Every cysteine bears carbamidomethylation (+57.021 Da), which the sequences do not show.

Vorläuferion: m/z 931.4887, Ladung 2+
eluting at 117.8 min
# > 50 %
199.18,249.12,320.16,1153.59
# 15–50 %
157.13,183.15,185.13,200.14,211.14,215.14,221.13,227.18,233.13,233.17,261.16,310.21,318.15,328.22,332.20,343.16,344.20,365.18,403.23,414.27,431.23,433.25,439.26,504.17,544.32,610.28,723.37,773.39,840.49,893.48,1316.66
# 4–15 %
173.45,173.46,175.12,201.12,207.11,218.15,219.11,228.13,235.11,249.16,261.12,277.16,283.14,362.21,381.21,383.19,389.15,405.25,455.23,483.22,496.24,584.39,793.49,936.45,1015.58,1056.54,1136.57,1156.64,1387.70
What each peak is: y2 (218.15), y3 (381.21), y4 (496.24), y5 (610.28), y6 (723.37), y8 (893.48), y9 (1056.54), y10 (1153.59), y11 (1316.66), y12 (1387.70), b2 (227.18), b3 (328.22), y2-H2O (200.14), y2-NH3 (201.12), y10-NH3 (1136.57), b3-H2O (310.21), a2 (199.18), int(PYG) (318.15), int(TFA) (320.16), int(LND) (343.16), int(ITF-H2O) (344.20), int(ITF) (362.21), int(PYGI) (431.23), int(ITFA) (433.25), int(TFAY) (483.22), int(PYGIL) (544.32)
Putative IDs:
* IITFAYPYGILNDYAK (almost certain)
Mods: none | Chemical formula: C91H132N18O24 | Calculated monoisotopic mass: 1860.9662 Da | Error: -1.8 ppm | Explained intensity: 52% | Cleavages seen: 12 of 15 | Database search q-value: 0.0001 | Organism: Fusobacterium nucleatum | Neutral mass: 1860.963 Da

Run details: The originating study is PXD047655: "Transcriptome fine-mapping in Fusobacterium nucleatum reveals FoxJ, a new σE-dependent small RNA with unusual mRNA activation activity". Sample species: Fusobacterium nucleatum subsp. nucleatum ATCC 23726. Sample details: strain: ATCC 23726; material: cells; genome: NZ_CP028109.1. Digestion protease: trypsin. Note that the data were acquired on Orbitrap Fusion with HCD fragmentation.